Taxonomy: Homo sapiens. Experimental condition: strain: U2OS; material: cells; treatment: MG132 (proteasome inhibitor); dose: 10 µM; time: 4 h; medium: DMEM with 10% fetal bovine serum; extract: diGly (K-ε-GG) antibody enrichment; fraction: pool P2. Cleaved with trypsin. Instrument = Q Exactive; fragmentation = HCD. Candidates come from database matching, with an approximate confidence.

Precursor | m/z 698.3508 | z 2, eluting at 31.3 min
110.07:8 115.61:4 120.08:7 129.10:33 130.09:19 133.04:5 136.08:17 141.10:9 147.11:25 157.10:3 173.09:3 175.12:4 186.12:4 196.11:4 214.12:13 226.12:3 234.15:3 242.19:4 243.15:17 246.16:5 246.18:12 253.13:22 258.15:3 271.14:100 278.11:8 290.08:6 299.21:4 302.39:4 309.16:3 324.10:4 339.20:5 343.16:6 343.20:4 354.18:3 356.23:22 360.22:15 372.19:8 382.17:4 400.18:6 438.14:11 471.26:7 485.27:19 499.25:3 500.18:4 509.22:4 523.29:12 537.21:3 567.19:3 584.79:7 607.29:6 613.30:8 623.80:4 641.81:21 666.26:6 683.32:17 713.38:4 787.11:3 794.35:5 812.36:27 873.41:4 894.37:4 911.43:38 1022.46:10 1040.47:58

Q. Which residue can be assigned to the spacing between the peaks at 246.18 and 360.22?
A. Observed difference: 114.04. Matching residue: asparagine (N). Residue mass: 114.04.

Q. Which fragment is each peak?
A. y1 at 147.11, y2 at 246.18, y3 at 360.22, y4 at 523.29, y5 at 683.32, y6 at 812.36, y7 at 911.43, y8 at 1040.47, y9²⁺ at 641.81, b2 at 356.23, b3 at 485.27, b5 at 713.38, b6 at 873.41, y1-H2O at 129.10, y1-NH3 at 130.09, y3-NH3 at 343.20, y6-H2O at 794.35, y8-H2O at 1022.46, b2-NH3 at 339.20, internal NV-CO at 186.12, internal NV at 214.12, internal YN at 278.11, internal EC[Carbamidomethyl] at 290.08, internal C[Carbamidomethyl]Y at 324.10, internal K[GG]E-H2O at 354.18, internal K[GG]E at 372.19, internal C[Carbamidomethyl]YN at 438.14, internal K[GG]EV at 471.26, internal C[Carbamidomethyl]YNV at 537.21, internal EC[Carbamidomethyl]YN at 567.19, immonium C(cam) at 133.04, immonium Y at 136.08

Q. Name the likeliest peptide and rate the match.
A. LK[GG]EVEC[Carbamidomethyl]YNVK
Certainty: secure, 99%